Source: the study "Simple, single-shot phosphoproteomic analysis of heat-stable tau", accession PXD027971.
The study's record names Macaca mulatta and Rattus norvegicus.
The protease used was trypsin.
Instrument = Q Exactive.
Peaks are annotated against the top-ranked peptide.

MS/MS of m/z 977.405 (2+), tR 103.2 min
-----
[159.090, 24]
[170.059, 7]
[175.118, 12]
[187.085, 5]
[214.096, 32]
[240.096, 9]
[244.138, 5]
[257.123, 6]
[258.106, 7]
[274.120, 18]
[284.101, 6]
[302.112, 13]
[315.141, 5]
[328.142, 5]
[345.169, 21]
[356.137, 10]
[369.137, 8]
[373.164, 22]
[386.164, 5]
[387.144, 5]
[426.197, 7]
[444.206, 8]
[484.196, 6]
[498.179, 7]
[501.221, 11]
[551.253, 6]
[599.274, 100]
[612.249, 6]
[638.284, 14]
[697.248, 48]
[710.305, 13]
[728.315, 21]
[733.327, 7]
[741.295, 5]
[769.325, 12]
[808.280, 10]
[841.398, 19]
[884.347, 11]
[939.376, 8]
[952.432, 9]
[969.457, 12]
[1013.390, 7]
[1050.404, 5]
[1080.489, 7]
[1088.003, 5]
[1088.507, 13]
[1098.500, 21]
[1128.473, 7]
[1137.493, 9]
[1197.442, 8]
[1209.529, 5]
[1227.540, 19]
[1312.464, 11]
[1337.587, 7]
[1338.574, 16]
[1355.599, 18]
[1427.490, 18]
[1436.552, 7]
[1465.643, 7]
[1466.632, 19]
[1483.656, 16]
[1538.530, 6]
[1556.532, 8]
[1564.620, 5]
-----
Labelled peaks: y1 (175.118) | y5 (697.248) | y7 (939.376) | b2 (373.164) | b3 (501.221) | y2-H3PO4 (244.138) | y5-H3PO4 (599.274) | y6-H3PO4 (728.315) | y6-H2O (808.280) | y7-H3PO4 (841.398) | y8-H3PO4 (969.457) | y8-NH3 (1050.404) | y9-H3PO4 (1098.500) | y10-H3PO4 (1227.540) | y11-H3PO4 (1355.599) | y11-NH3 (1436.552) | y12-NH3 (1564.620) | b3-NH3 (484.196) | b4-NH3 (612.249) | b5-NH3 (741.295) | a2 (345.169) | QE-H2O internal (240.096) | QQ internal (257.123) | QE internal (258.106) | WQ internal (315.141) | QQE internal (386.164) | imm W (159.090)
Possible sequences:
* WWQQEEQLEPEES[Phospho]R | high, 99%
Calculated mass: 1952.7942 Da
Intensity explained: 54%
Cleavages seen: 5 of 13
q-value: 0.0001
Species: Rattus norvegicus
Observed mass: 1952.795 Da
Order taken from the database: Q4-Q7, L8-E9, P10-S13